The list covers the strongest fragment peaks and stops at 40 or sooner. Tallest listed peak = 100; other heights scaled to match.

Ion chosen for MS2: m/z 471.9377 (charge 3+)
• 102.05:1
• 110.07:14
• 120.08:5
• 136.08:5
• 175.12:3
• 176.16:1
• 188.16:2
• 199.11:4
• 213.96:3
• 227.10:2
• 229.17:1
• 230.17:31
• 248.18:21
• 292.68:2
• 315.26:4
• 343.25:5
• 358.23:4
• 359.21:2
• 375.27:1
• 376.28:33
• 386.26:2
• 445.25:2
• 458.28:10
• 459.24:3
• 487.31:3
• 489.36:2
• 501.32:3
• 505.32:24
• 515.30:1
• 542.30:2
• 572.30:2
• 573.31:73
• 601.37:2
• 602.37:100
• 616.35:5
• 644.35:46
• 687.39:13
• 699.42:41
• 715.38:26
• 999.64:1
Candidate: (+229.16)-IDDAAPPEK(+229.16) - 0.99
Modified residues: a TMT 6/10/11-plex tag on the N-terminus and a TMT 6/10/11-plex tag on K9 | Molecular formula: C57[13C]8H106N12[15N]2O20 | Monoisotopic mass: 1412.7917 Da | Precursor mass error: -0.3 ppm | Bond coverage: 8 of 8 | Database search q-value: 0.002 | Source protein: All-trans-retinol dehydrogenase [NAD(+)] ADH7 (ADH7, P40394) | Residues: 172-180 | Residues the ladder does not order: none
Peak assignments: 602.37 (y3); 573.31 (b3); 644.35 (b4); 699.42 (y4); 376.28 (y1); 230.17 (cleaved tag); 715.38 (b5); 505.32 (y2); 687.39 (a5); 458.28 (b2); 343.25 (b1); 616.35 (a4); 315.26 (a1); 199.11 (int(PE-CO)); 487.31 (y2-H2O); 227.10 (int(PE)); 292.68 (y3-H2O^2); 102.05 (immonium E)

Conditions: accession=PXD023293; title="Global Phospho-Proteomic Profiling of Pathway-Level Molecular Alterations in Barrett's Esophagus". Sample origin: Homo sapiens. The peptides result from digestion with trypsin. Instrument = Q Exactive HF-X. Fragment m/z values are singly charged equivalents where a charge could be assigned, and as recorded otherwise.